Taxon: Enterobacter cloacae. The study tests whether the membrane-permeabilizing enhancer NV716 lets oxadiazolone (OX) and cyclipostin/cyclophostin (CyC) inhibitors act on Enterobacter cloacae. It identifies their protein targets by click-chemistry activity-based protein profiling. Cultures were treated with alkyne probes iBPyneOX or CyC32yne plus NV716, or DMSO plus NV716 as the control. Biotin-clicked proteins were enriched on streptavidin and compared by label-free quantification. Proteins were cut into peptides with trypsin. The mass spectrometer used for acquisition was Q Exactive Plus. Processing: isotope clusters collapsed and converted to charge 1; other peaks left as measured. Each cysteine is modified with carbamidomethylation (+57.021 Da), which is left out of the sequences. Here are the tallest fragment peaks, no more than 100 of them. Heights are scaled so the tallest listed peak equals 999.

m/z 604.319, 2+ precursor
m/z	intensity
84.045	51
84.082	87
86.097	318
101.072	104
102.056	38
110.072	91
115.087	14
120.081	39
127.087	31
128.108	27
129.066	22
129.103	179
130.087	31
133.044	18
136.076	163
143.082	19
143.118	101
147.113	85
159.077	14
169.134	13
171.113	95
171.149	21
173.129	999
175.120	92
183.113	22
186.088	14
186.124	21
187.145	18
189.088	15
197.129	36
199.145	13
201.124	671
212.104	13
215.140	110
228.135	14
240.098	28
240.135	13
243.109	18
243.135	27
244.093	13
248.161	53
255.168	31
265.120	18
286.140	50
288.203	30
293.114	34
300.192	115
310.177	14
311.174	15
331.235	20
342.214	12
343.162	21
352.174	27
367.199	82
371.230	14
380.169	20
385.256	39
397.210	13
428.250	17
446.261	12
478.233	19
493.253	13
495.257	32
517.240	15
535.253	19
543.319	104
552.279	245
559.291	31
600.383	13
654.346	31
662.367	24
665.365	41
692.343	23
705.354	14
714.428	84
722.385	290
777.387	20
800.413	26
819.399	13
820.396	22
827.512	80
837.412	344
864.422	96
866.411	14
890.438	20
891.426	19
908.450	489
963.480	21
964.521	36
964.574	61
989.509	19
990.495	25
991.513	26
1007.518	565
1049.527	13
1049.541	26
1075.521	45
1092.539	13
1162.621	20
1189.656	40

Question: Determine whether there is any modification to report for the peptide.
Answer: None to report.

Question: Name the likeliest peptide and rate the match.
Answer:
1. TVVADGIGQGYK	confident, 99%

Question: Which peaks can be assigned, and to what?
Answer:
m/z 84.045: imm. Q-NH3
m/z 84.082: imm. K-NH3
m/z 86.097: imm. L/I
m/z 101.072: imm. Q
m/z 129.103: y1-H2O
m/z 130.087: y1-NH3
m/z 136.076: imm. Y
m/z 143.118: internal VA-CO
m/z 147.113: y1
m/z 171.113: internal VA
m/z 171.149: internal VV-CO
m/z 173.129: a2
m/z 183.113: b2-H2O
m/z 186.088: internal GQ
m/z 199.145: internal VV
m/z 201.124: b2
m/z 228.135: internal GIG
m/z 243.109: internal GQG
m/z 244.093: internal ADG
m/z 286.140: internal VAD
m/z 300.192: b3
m/z 310.177: y2
m/z 343.162: internal VADG
m/z 367.199: y3
m/z 371.230: b4
m/z 478.233: y4-NH3
m/z 495.257: y4
m/z 535.253: y5-NH3
m/z 552.279: y5
m/z 665.365: y6
m/z 705.354: y7-NH3
m/z 722.385: y7
m/z 819.399: y8-H2O
m/z 837.412: y8
m/z 890.438: y9-H2O
m/z 891.426: y9-NH3
m/z 908.450: y9
m/z 989.509: y10-H2O
m/z 990.495: y10-NH3
m/z 1007.518: y10

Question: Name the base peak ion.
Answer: That's a2 at m/z 173.129, in other words the first 2 residues (TV), charge 1+, minus CO.

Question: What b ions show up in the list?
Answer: b2, b3 and b4.

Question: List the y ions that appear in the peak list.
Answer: y1, y2, y3, y4, y5, y6, y7, y8, y9 and y10.